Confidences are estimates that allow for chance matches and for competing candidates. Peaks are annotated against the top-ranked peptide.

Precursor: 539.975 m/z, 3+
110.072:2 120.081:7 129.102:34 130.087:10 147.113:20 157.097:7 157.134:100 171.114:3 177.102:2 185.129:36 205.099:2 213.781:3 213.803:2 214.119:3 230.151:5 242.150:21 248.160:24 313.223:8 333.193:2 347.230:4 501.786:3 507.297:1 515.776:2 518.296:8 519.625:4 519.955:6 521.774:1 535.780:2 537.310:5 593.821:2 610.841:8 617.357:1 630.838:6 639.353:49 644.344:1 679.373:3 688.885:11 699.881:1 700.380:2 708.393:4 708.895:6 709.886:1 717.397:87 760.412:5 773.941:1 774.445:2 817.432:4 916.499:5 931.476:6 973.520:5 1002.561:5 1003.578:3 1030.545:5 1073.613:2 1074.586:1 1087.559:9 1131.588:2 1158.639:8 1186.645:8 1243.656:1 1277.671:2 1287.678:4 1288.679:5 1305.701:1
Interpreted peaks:
147.113	y1 +K
248.160	y2 +T
347.230	y3 +V
518.296	y5 +GN
617.357	y6 +V
1002.561	y9 +TRQ
501.786	y9(2+)
1073.613	y10 +A
537.310	y10(2+)
610.841	y11(2+) +F
1277.671	y12 +G
639.353	y12(2+)
688.885	y13(2+) +V
773.941	y15(2+) +LG
185.129	b2 +AL
242.150	b3 +G
717.397	b8
129.102	y1-18
130.087	y1-17
230.151	y2-18
630.838	y12-17(2+)
708.393	y14-18(2+)
708.895	y14-17(2+)
157.134	a2
157.097	int. GV
171.114	int. LG
177.102	int. GF-28
205.099	int. GF
214.119	int. NV
120.081	Imm-F
774.445	y15(2+) 13C
Possible identities: {"ALGVGFATRQVGNVTK": "99%"}
Molecular formula: C71H120N22O21
Monoisotopic mass: 1616.8998 Da
From protein: Fatty acid-binding protein, brain (Fabp7, P51880)
Protein's organism: Mus musculus
Neutral mass: 1616.903 Da

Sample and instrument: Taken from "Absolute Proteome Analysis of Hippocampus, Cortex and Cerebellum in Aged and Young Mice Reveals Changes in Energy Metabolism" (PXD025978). Species sampled: Mus musculus. Sample details: strain: C57BL/10J; extract: SDS lysate, MED FASP LysC and trypsin digest. Enzymatic digestion was performed using trypsin. The measurements used Q Exactive HF as the mass spectrometer and HCD for fragmentation.